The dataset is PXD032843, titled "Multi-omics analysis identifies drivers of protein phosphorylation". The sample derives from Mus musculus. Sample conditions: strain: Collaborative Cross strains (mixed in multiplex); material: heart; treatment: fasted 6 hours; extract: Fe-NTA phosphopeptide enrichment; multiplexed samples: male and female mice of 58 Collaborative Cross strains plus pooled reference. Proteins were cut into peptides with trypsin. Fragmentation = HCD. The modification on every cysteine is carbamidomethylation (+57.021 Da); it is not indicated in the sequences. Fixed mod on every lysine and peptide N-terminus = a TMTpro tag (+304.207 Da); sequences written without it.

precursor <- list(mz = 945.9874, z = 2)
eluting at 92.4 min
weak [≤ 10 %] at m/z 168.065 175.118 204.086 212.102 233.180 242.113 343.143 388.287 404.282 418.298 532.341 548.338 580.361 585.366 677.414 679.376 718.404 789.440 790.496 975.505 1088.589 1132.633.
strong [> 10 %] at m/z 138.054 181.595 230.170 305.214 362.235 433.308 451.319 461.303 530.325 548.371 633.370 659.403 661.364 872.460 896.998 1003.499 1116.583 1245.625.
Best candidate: GVS(ph)MPNMLEPK
Assignment confidence: very high, 99%
Modifications: phosphorylation on S3 | Chemical formula: C67[13C]14H138N15[15N]4O25PS2 | Monoisotopic mass: 1889.9641 Da | Share of listed intensity explained: 67% | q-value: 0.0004 | Source protein: Actin-binding LIM protein 1 (Ablim1, Q8K4G5) | Protein positions: 787-797 | Organism: Mus musculus
Fragment matches: y1 at 451.319, y2 at 548.371, y3 at 677.414, y4 at 790.496, y7 at 1132.633, b1 at 362.235, b2 at 461.303, y3-H2O at 659.403, b3-H3PO4 at 530.325, b4-H3PO4 at 661.364, b6-H3PO4 at 872.460, b7-H3PO4 at 1003.499, b8-H3PO4 at 1116.583, b9-H3PO4 at 1245.625, a2 at 433.308, precursor-H3PO4++ at 896.998, int PN at 212.102, int MPN at 343.143, intact tag at 305.214